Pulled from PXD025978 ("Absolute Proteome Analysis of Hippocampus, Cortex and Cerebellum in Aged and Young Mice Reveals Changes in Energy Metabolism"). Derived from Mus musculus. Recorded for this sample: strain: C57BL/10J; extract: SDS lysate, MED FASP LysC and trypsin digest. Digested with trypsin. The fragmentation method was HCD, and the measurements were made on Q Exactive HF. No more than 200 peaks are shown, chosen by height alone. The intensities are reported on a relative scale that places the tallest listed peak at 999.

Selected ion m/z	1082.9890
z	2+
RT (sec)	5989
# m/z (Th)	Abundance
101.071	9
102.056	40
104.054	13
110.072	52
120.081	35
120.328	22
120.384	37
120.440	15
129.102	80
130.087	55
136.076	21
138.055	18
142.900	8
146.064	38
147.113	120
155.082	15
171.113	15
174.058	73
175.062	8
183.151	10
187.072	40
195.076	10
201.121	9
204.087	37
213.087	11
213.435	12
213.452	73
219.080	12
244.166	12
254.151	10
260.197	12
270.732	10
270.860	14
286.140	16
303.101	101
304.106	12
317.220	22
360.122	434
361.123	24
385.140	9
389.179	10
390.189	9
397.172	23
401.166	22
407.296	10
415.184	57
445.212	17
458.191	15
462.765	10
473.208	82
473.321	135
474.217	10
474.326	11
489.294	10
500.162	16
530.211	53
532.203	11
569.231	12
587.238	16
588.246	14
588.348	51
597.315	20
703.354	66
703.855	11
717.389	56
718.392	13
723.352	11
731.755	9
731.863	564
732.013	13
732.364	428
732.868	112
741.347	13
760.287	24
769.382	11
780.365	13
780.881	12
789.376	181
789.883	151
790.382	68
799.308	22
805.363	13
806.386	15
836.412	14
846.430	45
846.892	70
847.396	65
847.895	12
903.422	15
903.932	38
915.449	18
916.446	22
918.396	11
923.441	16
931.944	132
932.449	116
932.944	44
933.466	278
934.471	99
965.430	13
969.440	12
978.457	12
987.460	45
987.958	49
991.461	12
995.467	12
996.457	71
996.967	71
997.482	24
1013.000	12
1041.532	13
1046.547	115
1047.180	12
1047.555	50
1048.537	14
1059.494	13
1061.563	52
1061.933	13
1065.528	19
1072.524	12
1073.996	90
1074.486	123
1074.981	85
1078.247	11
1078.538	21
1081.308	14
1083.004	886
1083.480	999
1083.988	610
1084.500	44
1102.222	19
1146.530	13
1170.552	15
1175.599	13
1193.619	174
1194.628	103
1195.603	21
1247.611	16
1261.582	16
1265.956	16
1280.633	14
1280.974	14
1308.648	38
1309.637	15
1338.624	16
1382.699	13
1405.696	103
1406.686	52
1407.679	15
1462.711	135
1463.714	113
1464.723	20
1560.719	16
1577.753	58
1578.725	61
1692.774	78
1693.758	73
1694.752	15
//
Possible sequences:
1. [Acetyl]-MEGLDDGPDFLSEEDRGLK (confidence 0.99)
Mods: acetylation on the N-terminus | Monoisotopic mass: 2163.9630 Da | Cleavages seen: 18 of 18 | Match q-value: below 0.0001 | Protein: Sorting nexin-6 (Snx6, Q6P8X1) | Protein's organism: Mus musculus
Peak assignments: Imm-E = 102.056; Imm-M = 104.054; Imm-F = 120.081; y1-H2O = 129.102; y1-NH3 = 130.087; a1 = 146.064; y1 = 147.113; int GP = 155.082; int GL = 171.113; b1 = 174.058; b1 M+1 = 175.062; int EG = 187.072; int PD = 213.087; y2 = 260.197; int GLD = 286.140; b2 = 303.101; b2 M+1 = 304.106; y3 = 317.220; b3 = 360.122; b3 M+1 = 361.123; int GLDD = 401.166; int EGLD = 415.184; a4 = 445.212; b4 = 473.208; y4 = 473.321; y4 M+1 = 474.326; y5 = 588.348; y10²⁺ = 597.315; y12²⁺ = 703.354; y12²⁺ M+1 = 703.855; y6 = 717.389; y6 M+1 = 718.392; y13-NH3²⁺ = 723.352; y13²⁺ = 731.863; y13²⁺ M+1 = 732.364; y13²⁺ M+2 = 732.868; b7 = 760.287; y14-H2O²⁺ = 780.365; y14²⁺ = 789.376; y14²⁺ M+1 = 789.883; y14²⁺ M+2 = 790.382; y7 = 846.430; y15²⁺ = 846.892; y15²⁺ M+1 = 847.396; y15²⁺ M+2 = 847.895; y16²⁺ = 903.422; y8-H2O = 915.449; y8-NH3 = 916.446; y17-NH3²⁺ = 923.441; y17²⁺ = 931.944; y17²⁺ M+1 = 932.449; y17²⁺ M+2 = 932.944; y8 = 933.466; y8 M+1 = 934.471; y18-H2O²⁺ = 987.460; y18-H2O²⁺ M+1 = 987.958; y18²⁺ = 996.457; y9 = 1046.547; y9 M+1 = 1047.555; parent-H2O²⁺ = 1073.996; y10-H2O = 1175.599; y10 = 1193.619; y10 M+1 = 1194.628; y11 = 1308.648; y12 = 1405.696; y13 = 1462.711; y13 M+1 = 1463.714; y13 M+2 = 1464.723; y14-NH3 = 1560.719; y14 = 1577.753; y15 = 1692.774